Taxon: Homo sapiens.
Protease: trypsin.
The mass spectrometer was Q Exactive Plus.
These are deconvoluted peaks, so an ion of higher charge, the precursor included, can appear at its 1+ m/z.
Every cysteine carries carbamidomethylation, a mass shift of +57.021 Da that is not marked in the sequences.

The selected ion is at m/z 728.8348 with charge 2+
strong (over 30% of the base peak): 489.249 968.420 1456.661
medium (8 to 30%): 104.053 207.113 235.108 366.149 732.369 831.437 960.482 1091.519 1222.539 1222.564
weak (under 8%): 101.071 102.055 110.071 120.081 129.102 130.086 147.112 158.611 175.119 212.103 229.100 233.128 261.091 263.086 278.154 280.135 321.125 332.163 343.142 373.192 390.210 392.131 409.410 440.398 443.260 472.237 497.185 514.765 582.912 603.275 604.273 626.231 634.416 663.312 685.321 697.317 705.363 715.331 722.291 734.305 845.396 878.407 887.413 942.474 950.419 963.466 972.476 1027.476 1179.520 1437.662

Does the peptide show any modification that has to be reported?
Negative.

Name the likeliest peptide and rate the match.
SFMMEVKDPNMK
Chance of being right: 99%

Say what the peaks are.
102.055: Imm-E, 104.053: Imm-M, 120.081: Imm-F, 129.102: y1-H2O, 130.086: y1-NH3, 147.112: y1, 207.113: a2, 212.103: int PN, 235.108: b2, 261.091: int ME, 263.086: int MM, 278.154: y2, 343.142: int PNM, 366.149: b3, 392.131: int MME, 472.237: y8-NH3^2, 489.249: y4, 497.185: b4, 603.275: y10-NH3^2, 604.273: y5, 626.231: b5, 685.321: y11^2, 732.369: y6, 831.437: y7, 942.474: y8-H2O, 950.419: b8-H2O, 960.482: y8, 968.420: b8, 1091.519: y9, 1179.520: b10, 1222.564: y10, 1456.661: parent

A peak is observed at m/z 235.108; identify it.
Peak at m/z 235.108, assigned b2: the first 2 residues (SF), charge 1+.